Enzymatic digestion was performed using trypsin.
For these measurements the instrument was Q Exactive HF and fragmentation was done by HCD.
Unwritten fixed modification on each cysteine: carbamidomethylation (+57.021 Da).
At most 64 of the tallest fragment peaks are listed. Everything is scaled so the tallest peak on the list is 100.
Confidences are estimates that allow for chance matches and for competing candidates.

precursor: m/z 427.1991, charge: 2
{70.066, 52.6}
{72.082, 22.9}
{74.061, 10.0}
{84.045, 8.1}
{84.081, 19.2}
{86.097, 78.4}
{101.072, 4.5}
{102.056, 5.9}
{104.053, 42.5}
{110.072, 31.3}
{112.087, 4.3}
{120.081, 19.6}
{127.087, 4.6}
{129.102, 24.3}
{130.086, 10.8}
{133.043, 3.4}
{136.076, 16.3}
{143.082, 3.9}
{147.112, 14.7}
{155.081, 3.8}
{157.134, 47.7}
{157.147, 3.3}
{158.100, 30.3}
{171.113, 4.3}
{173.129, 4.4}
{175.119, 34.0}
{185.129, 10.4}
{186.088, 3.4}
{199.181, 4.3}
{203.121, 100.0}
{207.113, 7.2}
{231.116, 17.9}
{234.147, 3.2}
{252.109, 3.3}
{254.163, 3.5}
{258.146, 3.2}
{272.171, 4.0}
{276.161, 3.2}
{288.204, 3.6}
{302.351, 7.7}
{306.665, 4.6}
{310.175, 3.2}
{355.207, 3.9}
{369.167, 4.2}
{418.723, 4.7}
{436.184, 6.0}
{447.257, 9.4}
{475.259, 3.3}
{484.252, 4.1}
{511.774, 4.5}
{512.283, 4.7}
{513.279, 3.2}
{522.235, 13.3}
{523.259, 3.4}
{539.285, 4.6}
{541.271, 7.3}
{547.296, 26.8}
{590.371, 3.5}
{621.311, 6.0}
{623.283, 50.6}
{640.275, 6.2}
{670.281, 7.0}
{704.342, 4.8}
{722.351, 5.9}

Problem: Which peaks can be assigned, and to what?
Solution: 175.119 (y1), 522.235 (y4), 623.283 (y5), 722.351 (y6), 231.116 (b2), 704.342 (y6-H2O), 203.121 (a2), 72.082 (immonium V), 74.061 (immonium T), 104.053 (immonium M), 112.087 (immonium R-NH3)

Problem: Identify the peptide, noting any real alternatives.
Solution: {"MVTTMDR": 0.98}

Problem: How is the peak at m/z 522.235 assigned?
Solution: Ion y4 is the peak at m/z 522.235: the last 4 residues (TMDR), charge 1+.

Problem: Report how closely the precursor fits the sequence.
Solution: Calculated m/z: 427.1990; error: +0.3 ppm.

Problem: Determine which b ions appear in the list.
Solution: b2.